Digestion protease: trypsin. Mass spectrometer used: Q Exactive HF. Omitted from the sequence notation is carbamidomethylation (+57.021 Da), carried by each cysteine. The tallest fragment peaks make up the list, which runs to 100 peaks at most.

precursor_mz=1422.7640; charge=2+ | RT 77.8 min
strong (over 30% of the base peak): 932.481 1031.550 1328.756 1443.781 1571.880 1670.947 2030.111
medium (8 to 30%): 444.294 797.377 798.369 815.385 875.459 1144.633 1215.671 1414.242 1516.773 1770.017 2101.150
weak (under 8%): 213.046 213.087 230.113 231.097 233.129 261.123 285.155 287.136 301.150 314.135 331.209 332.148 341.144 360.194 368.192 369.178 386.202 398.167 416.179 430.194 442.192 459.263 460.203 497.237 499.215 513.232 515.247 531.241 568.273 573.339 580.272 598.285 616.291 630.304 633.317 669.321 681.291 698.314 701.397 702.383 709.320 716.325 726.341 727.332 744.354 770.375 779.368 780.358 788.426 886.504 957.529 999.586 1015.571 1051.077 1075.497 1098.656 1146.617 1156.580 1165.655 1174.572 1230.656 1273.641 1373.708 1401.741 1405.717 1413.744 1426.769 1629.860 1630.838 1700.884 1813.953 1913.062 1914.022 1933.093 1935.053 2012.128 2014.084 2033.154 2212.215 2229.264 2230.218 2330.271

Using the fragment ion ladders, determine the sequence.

Neutral precursor mass: 2843.513 Da, from m/z 1422.7640 at charge 2+.

Series: y; read from: C-terminus; start: water plus a proton (19.018):
y? 331.209: +312.191 = maybe R + R
y? 444.294: +113.085 = L/I
y? 573.339: +129.045 = E
y? 701.397: +128.058 = maybe Q, or A + G; order not shown
y? 788.426: +87.029 = S
y? 875.459: +87.033 = S
y? 932.481: +57.022 = G
y? 1031.550: +99.069 = V
y? 1144.633: +113.083 = L/I
y? 1215.671: +71.038 = A
y? 1328.756: +113.085 = L/I
y? 1443.781: +115.025 = D
y? 1571.880: +128.099 = K
y? 1670.947: +99.067 = V
y? 1770.017: +99.070 = V
y? 1933.093: +163.076 = Y
y? 2330.271: +397.178 = a gap (residues unknown)
MH+ minus the last y ion: 514.25 = a gap (residues unknown)

b-ion ladder, read starting at the N-terminus, from a single proton (1.007):
b? 285.155: +284.148 = maybe Q + R; order not shown
b? 386.202: +101.047 = T
b? 515.247: +129.045 = E
b? 616.291: +101.044 = T
b? 744.354: +128.063 = Q
b? 815.385: +71.031 = A
b? 1075.497: +260.112 = maybe L/I + M(+15.99), or P + Y; order not shown
b? 1174.572: +99.075 = V
b? 1273.641: +99.069 = V
b? 1401.741: +128.100 = K
b? 1516.773: +115.032 = D
b? 1629.860: +113.087 = L/I
b? 1700.884: +71.024 = A
b? 1813.953: +113.069 = L/I

Joining the ladders at b 815.385 and y 1933.093: 97.05 = P

Sequence with mass gaps: [gap 284.148]TETQAPYVVKDLALVGSS[gap 128.058]EL[gap 312.191]. L stands for leucine or isoleucine, which have the same mass.

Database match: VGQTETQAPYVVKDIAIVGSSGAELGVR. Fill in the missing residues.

- VGQ: calculated 284.148, observed 284.148
- GA: calculated 128.059, observed 128.058
- GVR: calculated 312.191, observed 312.191
Peptide mass: 2843.503 Da (calculated).

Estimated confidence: 0.99
Fragment assignments: 213.087: internal TE-H2O, 230.113: internal QT, 231.097: internal TE, 233.129: internal PY-CO, 261.123: internal PY, 285.155: b3, 287.136: internal GQT, 301.150: internal TQA, 314.135: internal TET-H2O, 331.209: y3, 332.148: internal TET, 360.194: internal PYV, 368.192: b4-H2O, 369.178: b4-NH3, 386.202: b4, 416.179: internal GQTE, 430.194: internal ETQA, 444.294: y4, 459.263: internal PYVV, 460.203: internal QTET, 497.237: b5-H2O, 515.247: b5, 573.339: y5, 598.285: b6-H2O, 616.291: b6, 701.397: y7, 702.383: internal PYVVKD, 726.341: b7-H2O, 727.332: b7-NH3, 744.354: b7, 788.426: y8, 797.377: b8-H2O, 798.369: b8-NH3, 815.385: b8, 875.459: y9, 932.481: y10, 1015.571: y20++, 1031.550: y11, 1051.077: y21++, 1075.497: b10, 1144.633: y12, 1156.580: b11-H2O, 1165.655: y23++, 1174.572: b11, 1215.671: y13, 1273.641: b12, 1328.756: y14, 1401.741: b13, 1413.744: precursor-H2O++, 1414.242: precursor-NH3++, 1426.769: y15-NH3, 1443.781: y15, 1516.773: b14, 1571.880: y16, 1629.860: b15, 1670.947: y17, 1700.884: b16, 1770.017: y18, 1813.953: b17, 1913.062: b18, 1933.093: y19, 2012.128: y20-H2O, 2030.111: y20, 2101.150: y21, 2212.215: y22-NH3, 2330.271: y23